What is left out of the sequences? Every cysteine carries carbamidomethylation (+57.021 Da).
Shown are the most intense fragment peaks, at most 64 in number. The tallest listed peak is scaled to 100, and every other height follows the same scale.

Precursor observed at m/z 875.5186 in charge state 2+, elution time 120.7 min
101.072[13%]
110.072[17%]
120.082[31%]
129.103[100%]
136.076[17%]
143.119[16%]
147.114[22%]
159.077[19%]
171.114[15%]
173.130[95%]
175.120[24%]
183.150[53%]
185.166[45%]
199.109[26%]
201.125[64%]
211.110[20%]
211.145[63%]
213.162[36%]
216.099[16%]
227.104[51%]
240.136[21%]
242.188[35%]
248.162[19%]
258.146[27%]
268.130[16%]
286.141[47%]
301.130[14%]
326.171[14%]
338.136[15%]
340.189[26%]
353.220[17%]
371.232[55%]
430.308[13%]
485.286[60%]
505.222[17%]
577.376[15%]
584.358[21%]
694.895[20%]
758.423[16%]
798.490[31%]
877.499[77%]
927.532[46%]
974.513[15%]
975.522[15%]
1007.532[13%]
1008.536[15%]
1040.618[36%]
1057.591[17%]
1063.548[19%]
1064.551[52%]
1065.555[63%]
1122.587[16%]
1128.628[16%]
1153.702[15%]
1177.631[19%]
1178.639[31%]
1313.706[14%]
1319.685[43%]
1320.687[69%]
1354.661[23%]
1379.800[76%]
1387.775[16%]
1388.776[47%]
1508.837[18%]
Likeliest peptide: LKEPELLETLVPNVR, probability 0.90
Mods: none; Calculated mass: 1749.0036 Da; Backbone bonds with an ion: 9 of 14; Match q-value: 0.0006; From protein: Coatomer subunit beta (SEC26, Q5A6M6); Position in protein: 124-138; Protein's organism: Candida albicans; Observed mass: 1749.023 Da
Annotation: y1 at 175.120, b2 at 242.188, internal PEL at 340.189, b3-H2O at 353.220, b3 at 371.232, y4 at 485.286, y5 at 584.358, y7 at 798.490, y8 at 927.532, y9 at 1040.618, y10 at 1153.702, y12 at 1379.800, y13 at 1508.837

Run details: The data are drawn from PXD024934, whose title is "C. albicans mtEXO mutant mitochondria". Sample species: Candida albicans. Experimental condition: material: isolated mitochondria; extract: FASP trypsin digest. Digestion protease: trypsin. The instrument was LTQ Orbitrap Elite, and the fragmentation method was HCD.